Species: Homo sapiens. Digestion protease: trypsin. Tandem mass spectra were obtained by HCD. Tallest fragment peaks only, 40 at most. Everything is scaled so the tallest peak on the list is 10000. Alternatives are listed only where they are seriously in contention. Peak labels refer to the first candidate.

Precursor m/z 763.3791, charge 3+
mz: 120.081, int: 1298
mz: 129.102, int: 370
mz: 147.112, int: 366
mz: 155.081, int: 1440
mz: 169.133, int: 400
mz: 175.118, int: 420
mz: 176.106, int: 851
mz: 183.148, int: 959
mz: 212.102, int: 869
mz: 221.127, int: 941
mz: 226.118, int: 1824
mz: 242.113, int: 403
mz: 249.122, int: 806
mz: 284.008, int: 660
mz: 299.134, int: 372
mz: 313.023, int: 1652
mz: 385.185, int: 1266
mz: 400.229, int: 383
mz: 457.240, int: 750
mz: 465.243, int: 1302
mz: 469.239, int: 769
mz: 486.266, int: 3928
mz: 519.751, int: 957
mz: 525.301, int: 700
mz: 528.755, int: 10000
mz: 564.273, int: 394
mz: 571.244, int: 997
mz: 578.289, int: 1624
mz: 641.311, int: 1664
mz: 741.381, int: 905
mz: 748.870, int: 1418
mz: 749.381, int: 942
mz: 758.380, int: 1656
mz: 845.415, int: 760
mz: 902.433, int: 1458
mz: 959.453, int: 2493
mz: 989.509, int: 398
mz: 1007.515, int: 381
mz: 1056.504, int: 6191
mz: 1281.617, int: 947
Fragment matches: y(1) +K = 147.112; y(4) +PNQ = 486.266; y(7) +GSQ = 758.380; y(8) +S = 845.415; y(9) +G = 902.433; y(10) +G = 959.453; y(11) +P = 1056.504; y(11)²⁺ = 528.755; y(12)²⁺ +A = 564.273; y(14) +PG = 1281.617; y(14)²⁺ = 641.311; b(9) = 1007.515; y(1)-H2O = 129.102; y(11)-H2O²⁺ = 519.751; b(4)-H2O = 469.239; b(9)-H2O = 989.509; PG internal = 155.081; PN internal = 212.102; QP internal = 226.118; SPG internal = 242.113; PGGS internal = 299.134; immonium F = 120.081
Possible identities:
  (+42.01)-FTPVASKFSPGAPGGSGSQPNQK (medium, 65%)
  FTPVASK(+42.01)FSPGAPGGSGSQPNQK (very low, 20%)
From protein: Zyxin (ZYX, Q15942)